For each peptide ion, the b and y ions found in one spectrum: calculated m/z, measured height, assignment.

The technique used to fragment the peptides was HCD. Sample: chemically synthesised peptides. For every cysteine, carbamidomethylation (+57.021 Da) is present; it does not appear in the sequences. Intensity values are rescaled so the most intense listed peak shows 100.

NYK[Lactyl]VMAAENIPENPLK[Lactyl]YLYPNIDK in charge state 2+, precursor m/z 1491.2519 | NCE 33
-----
147.11 , 4 (y1)
262.14 , 7 (y2)
278.11 , 5 (b2)
375.22 , 6 (y3)
478.23 , 100 (b3)
489.27 , 6 (y4)
577.30 , 29 (b4)
586.32 , 88 (y5)
708.34 , 12 (b5)
749.38 , 31 (y6)
779.38 , 10 (b6)
850.41 , 6 (b7)
862.47 , 13 (y7)
979.46 , 5 (b8)
1025.53 , 20 (y8)
1206.58 , 9 (b10)
1225.65 , 5 (y9)
1435.78 , 11 (y11)
1549.83 , 4 (y12)
1775.92 , 25 (y14)
1889.01 , 3 (y15)
-----

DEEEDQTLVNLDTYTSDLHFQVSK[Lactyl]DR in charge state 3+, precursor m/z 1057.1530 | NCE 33
-----
175.12 , 57 (y1)
245.08 , 100 (b2)
290.15 , 27 (y2)
374.12 , 43 (b3)
577.29 , 30 (y4)
618.19 , 19 (b5)
676.36 , 22 (y5)
804.42 , 50 (y6)
951.49 , 71 (y7)
1056.01 , 36 (y17++)
1088.55 , 47 (y8)
1201.63 , 34 (y9)
1403.69 , 19 (y11)
1667.80 , 19 (y13)
-----

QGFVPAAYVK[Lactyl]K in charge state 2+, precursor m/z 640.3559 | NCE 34
-----
147.11 , 25 (y1)
186.09 , 18 (b2)
333.16 , 65 (b3)
347.23 , 42 (y2)
424.75 , 13 (y7++)
446.30 , 16 (y3)
474.28 , 11 (y8++)
609.36 , 11 (y4)
680.40 , 14 (y5)
751.43 , 13 (y6)
848.49 , 100 (y7)
947.56 , 9 (y8)
1094.62 , 4 (y9)
-----

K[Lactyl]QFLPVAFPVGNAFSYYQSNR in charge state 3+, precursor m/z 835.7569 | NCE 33
-----
175.12 , 28 (y1)
289.16 , 8 (y2)
329.18 , 38 (b2)
343.70 , 8 (b5++)
376.19 , 22 (y3)
393.23 , 4 (b6++)
428.75 , 5 (b7++)
459.21 , 4 (y7++)
476.25 , 54 (b3)
502.28 , 6 (b8++)
504.25 , 21 (y4)
589.33 , 38 (b4)
667.32 , 36 (y5)
686.39 , 5 (b5)
721.40 , 8 (b13++)
751.85 , 13 (y13++)
785.46 , 16 (b6)
825.39 , 7 (y14++)
830.38 , 37 (y6)
856.49 , 46 (b7)
917.41 , 91 (y7)
1003.56 , 31 (b8)
1064.48 , 100 (y8)
1135.52 , 33 (y9)
1249.56 , 36 (y10)
1306.58 , 98 (y11)
1405.65 , 23 (y12)
1502.70 , 66 (y13)
-----

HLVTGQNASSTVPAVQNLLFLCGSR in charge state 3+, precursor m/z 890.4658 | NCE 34
-----
175.12 , 68 (y1)
251.15 , 20 (b2)
319.17 , 9 (y3)
350.22 , 13 (b3)
375.70 , 20 (b7++)
411.22 , 35 (b8++)
451.27 , 8 (b4)
454.73 , 19 (b9++)
479.20 , 17 (y4)
592.29 , 16 (y5)
636.35 , 8 (b6)
739.36 , 27 (y6)
750.39 , 17 (b7)
821.43 , 13 (b8)
852.44 , 32 (y7)
881.47 , 34 (y16++)
908.46 , 100 (b9)
965.52 , 12 (y8)
1079.57 , 22 (y9)
1096.54 , 9 (b11)
1195.61 , 20 (b12)
1207.63 , 19 (y10)
1306.69 , 18 (y11)
1363.70 , 8 (b14)
1377.73 , 9 (y12)
1474.78 , 79 (y13)
-----

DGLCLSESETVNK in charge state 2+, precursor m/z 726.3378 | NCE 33
-----
147.11 , 18 (y1)
173.06 , 14 (b2)
261.16 , 36 (y2)
286.14 , 41 (b3)
360.22 , 14 (y3)
446.17 , 19 (b4)
461.27 , 21 (y4)
590.31 , 5 (y5)
677.35 , 21 (y6)
806.39 , 21 (y7)
893.42 , 100 (y8)
1006.51 , 54 (y9)
1166.54 , 39 (y10)
-----

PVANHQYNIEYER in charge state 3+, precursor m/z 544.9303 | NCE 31
-----
175.12 , 48 (y1)
197.13 , 39 (b2)
260.14 , 15 (b5++)
268.17 , 7 (b3)
304.16 , 16 (y2)
324.17 , 65 (b6++)
382.21 , 21 (b4)
405.70 , 16 (b7++)
462.72 , 30 (b8++)
467.22 , 55 (y3)
519.26 , 31 (b9++)
519.27 , 31 (b5)
596.27 , 100 (y4)
626.29 , 40 (y9++)
647.33 , 14 (b6)
683.31 , 9 (y10++)
709.35 , 47 (y5)
718.83 , 54 (y11++)
768.37 , 52 (y12++)
823.39 , 76 (y6)
924.43 , 22 (b8)
986.46 , 82 (y7)
1037.52 , 2 (b9)
1114.52 , 44 (y8)
1166.56 , 4 (b10)
1251.58 , 1 (y9)
1365.62 , 1 (y10)
1436.66 , 1 (y11)
-----

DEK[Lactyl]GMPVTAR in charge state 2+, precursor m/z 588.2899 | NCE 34
-----
175.12 , 9 (y1)
245.08 , 6 (b2)
246.16 , 3 (y2)
272.17 , 2 (y5++)
337.69 , 1 (y6++)
347.20 , 7 (y3)
445.19 , 17 (b3)
446.27 , 3 (y4)
466.26 , 5 (y8++)
502.21 , 11 (b4)
543.32 , 96 (y5)
633.25 , 1 (b5)
674.37 , 17 (y6)
731.39 , 100 (y7)
931.50 , 23 (y8)
-----